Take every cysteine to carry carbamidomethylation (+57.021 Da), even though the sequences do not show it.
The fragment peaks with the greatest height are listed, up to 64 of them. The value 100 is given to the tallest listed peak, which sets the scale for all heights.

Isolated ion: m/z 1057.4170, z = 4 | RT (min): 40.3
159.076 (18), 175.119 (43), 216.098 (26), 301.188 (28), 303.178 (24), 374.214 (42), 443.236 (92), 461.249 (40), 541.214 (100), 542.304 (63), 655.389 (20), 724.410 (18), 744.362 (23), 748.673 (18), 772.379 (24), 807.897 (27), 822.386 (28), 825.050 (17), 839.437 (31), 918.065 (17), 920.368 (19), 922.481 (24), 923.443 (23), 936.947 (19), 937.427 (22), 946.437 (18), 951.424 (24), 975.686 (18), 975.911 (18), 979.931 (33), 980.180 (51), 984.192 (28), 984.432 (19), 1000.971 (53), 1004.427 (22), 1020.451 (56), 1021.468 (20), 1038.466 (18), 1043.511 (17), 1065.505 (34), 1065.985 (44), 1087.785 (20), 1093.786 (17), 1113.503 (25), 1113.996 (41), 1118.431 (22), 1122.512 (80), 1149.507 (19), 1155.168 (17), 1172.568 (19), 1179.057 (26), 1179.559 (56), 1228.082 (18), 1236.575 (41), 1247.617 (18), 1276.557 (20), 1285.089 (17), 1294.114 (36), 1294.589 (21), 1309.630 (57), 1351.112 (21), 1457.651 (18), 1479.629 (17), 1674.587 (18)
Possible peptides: {"TGGIGDSRPPSFHPHAGGGSQENLDNDT(ph)ET(ph)DS(ph)LVS(ph)AQR": 0.95}
Chemical formula: C160H252N52O75P4
Precursor error: -1.5 ppm
Bonds covered: 20 of 37
From protein: Segment polarity protein dishevelled homolog DVL-3 (DVL3, Q92997)
Organism: Homo sapiens
Interpreted peaks:
m/z 541.214: y4
m/z 443.236: y4-H3PO4
m/z 1122.512: b23^2
m/z 542.304: y5-H3PO4
m/z 1309.630: b13
m/z 1179.559: b24^2 iso1
m/z 1000.971: b21^2
m/z 175.119: y1
m/z 374.214: y3
m/z 1113.996: b23-NH3^2
m/z 1236.575: b25^2
m/z 1065.505: b22^2
m/z 822.386: y7-H3PO4
m/z 807.897: b16^2
m/z 216.098: b3
m/z 1179.057: b24^2
m/z 1113.503: b23-H2O^2
m/z 772.379: b15^2
m/z 303.178: y2
m/z 744.362: b8
m/z 1004.427: b29^3
m/z 937.427: y8-H3PO4
m/z 1118.431: y9-H3PO4
m/z 1351.112: b27^2
m/z 655.389: y6-H3PO4
m/z 936.947: b20^2
m/z 1172.568: b12
m/z 920.368: y7
m/z 748.673: b23^3
m/z 159.076: b2
m/z 1285.089: b26-NH3^2

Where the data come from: The sample derives from Homo sapiens. Conditions of this sample: strain: HEK293T; material: cells, anti-FLAG immunoprecipitate (DVL3 gel band); genotype: FLAG-DVL3 overexpression; treatment: TTBK2 co-expression; extract: TiO2 phosphopeptide enrichment. The proteins had been digested by trypsin. Instrument: LTQ Orbitrap Elite, HCD.